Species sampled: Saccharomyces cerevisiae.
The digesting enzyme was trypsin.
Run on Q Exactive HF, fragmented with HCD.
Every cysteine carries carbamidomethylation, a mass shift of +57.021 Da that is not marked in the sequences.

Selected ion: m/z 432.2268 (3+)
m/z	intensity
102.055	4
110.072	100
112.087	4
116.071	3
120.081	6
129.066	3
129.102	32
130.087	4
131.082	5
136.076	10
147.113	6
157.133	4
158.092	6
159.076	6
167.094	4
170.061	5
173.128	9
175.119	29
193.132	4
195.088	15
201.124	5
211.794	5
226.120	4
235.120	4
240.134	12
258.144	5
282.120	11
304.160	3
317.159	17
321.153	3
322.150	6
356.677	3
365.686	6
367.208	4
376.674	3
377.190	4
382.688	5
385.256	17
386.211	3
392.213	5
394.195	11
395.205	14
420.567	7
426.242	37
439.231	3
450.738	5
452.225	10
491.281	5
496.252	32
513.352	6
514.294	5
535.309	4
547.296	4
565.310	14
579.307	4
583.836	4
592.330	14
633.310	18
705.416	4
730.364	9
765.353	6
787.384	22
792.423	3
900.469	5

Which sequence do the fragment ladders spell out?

Precursor neutral mass is 1293.659 Da (m/z 432.2268, charge state 3+).

From a start of water plus a proton (19.018), the y ions read from the C-terminal end:
y1 175.119: +156.101 = R
y3 439.231: +264.112 = a gap that may be T + Y (this step gives no order)
y4 496.252: +57.021 = G
y5 633.310: +137.058 = H
y6 730.364: +97.054 = P
y7 787.384: +57.020 = G
y8 900.469: +113.085 = L/I
The gap from the last y ion to the whole peptide (MH+) is 394.20, which corresponds to residues not identified by this step

b ladder from the N-terminus, baseline proton = 1.007:
b2 195.088: +194.081 = a gap that may be G + H (this step gives no order)
b3 282.120: +87.032 = S
b4 395.205: +113.085 = L/I
b6 565.310: +170.105 = a gap that may be A + V, or G + L/I (this step gives no order)

From these steps alone: <gap 194.081>SLLGPHG<gap 264.112>R. L is written for L/I.

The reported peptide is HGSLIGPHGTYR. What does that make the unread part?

Gap 194.081 -> HG (194.080)
Gap 264.112 -> TY (264.111)
The whole peptide comes to 1293.658 Da, against 1293.659 measured.

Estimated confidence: near certain
Peak assignments: 110.072: imm H; 496.252: y4; 175.119: y1; 787.384: y7; 633.310: y5; 317.159: y5²⁺; 195.088: b2; 395.205: b4; 565.310: b6; 240.134: GSL-H2O internal; 394.195: y7²⁺; 282.120: b3; 136.076: imm Y; 730.364: y6; 173.128: SL-CO internal; 365.686: y6²⁺; 159.076: GT internal; 158.092: y1-NH3; 131.082: GT-CO internal; 201.124: SL internal; 258.144: GSL internal; 450.738: y8²⁺; 900.469: y8; 235.120: PH internal; 377.190: b4-H2O; 547.296: b6-H2O; 367.208: a4; 167.094: a2; 112.087: imm R-NH3; 579.307: y11²⁺; 439.231: y3; 356.677: y6-H2O²⁺; 321.153: y2-NH3